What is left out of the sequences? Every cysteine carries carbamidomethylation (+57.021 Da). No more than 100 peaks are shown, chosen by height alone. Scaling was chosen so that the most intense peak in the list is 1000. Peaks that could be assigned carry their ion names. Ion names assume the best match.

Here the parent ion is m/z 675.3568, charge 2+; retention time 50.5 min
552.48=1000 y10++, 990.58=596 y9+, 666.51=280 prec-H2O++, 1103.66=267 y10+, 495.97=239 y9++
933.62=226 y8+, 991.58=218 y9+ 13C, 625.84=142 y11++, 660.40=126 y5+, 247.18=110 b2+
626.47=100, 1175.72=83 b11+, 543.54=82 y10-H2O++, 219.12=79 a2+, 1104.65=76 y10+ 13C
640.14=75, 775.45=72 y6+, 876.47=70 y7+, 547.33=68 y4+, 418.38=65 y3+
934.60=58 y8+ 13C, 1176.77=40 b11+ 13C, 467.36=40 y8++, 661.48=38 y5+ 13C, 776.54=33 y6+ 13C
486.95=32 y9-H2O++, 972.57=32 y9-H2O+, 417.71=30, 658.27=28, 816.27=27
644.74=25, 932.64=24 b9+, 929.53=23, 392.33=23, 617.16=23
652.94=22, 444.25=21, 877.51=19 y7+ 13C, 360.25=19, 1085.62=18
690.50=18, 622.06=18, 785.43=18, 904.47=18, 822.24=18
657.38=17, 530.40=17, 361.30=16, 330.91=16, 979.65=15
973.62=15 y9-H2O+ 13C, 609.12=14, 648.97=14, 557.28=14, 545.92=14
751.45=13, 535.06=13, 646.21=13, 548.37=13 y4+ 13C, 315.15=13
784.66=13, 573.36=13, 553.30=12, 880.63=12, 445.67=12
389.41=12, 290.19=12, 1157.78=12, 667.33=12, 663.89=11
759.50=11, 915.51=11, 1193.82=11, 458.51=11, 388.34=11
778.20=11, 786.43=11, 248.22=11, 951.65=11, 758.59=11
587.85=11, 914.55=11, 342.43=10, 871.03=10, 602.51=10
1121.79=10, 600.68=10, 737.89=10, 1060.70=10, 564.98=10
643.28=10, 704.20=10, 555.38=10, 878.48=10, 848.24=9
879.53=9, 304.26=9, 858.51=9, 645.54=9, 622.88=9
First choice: VFIGGTDIEKDR 0.99
Monoisotopic mass: 1348.6987 Da
Mass error: +0.3 ppm
Intensity explained: 78%
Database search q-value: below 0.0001
From protein: DEAD-box ATP-dependent RNA helicase CshB (cshB, A0A0H3KGR0)
Location: 106-117
Species: Staphylococcus aureus
Neutral mass: 1348.699 Da
Order taken from the database: K10-D11

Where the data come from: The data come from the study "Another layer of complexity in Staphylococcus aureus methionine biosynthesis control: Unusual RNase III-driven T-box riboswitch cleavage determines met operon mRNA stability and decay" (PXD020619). Organism(s): Staphylococcus aureus subsp. aureus str. Newman. Sample conditions: strain: Newman; material: cells; medium: chemically defined medium without methionine; treatment: methionine addition after methionine deprivation; dose: 10 mM methionine; time: 240 min after methionine addition; method: Orbitrap Elite, label-free. Digested with trypsin. Tandem mass spectra were obtained by CID. Fragments were measured at unit resolution, so match them within 0.5 m/z.